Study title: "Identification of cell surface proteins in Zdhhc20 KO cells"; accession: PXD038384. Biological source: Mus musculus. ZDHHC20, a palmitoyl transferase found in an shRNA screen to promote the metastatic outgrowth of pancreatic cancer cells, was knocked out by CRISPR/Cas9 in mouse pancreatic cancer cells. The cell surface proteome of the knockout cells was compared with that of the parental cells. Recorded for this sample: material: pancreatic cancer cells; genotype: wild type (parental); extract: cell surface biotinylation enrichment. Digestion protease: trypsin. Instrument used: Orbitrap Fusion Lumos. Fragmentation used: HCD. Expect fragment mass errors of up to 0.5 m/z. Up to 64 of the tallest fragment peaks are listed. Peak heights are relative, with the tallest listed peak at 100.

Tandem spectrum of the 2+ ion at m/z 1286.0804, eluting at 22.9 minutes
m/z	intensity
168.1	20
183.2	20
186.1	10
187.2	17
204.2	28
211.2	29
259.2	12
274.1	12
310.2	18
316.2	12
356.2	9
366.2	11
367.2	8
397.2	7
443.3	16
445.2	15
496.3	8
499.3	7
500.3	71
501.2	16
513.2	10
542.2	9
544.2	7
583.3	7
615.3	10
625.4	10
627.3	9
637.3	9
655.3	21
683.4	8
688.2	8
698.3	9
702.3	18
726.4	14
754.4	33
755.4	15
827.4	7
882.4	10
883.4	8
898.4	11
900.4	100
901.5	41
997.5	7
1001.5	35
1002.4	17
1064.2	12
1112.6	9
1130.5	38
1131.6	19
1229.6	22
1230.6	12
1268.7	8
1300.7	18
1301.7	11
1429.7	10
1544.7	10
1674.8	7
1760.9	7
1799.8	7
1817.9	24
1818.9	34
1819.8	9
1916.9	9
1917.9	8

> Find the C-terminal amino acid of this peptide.
K (lysine).

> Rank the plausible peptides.
GEEEPLVGSEDEAVETPTSDGPQAK (confidence 99%)

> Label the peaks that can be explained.
* 187.2 = b2
* 316.2 = b3
* 443.3 = y4
* 445.2 = b4
* 500.3 = y5
* 501.2 = y5 isotope
* 542.2 = b5
* 615.3 = y6
* 627.3 = a6
* 637.3 = b6-H2O
* 655.3 = b6
* 702.3 = y7
* 726.4 = a7
* 754.4 = b7
* 755.4 = b7 isotope
* 882.4 = y9-H2O
* 898.4 = b9
* 900.4 = y9
* 901.5 = y9 isotope
* 1001.5 = y10
* 1002.4 = y10 isotope
* 1064.2 = y21++
* 1112.6 = y11-H2O
* 1130.5 = y11
* 1131.6 = y11 isotope
* 1229.6 = y12
* 1230.6 = y12 isotope
* 1300.7 = y13
* 1301.7 = y13 isotope
* 1429.7 = y14
* 1544.7 = y15
* 1760.9 = y17
* 1799.8 = y18-H2O
* 1817.9 = y18
* 1916.9 = y19
* 1917.9 = y19 isotope

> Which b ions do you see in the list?
b2, b3, b4, b5, b6, b7 and b9.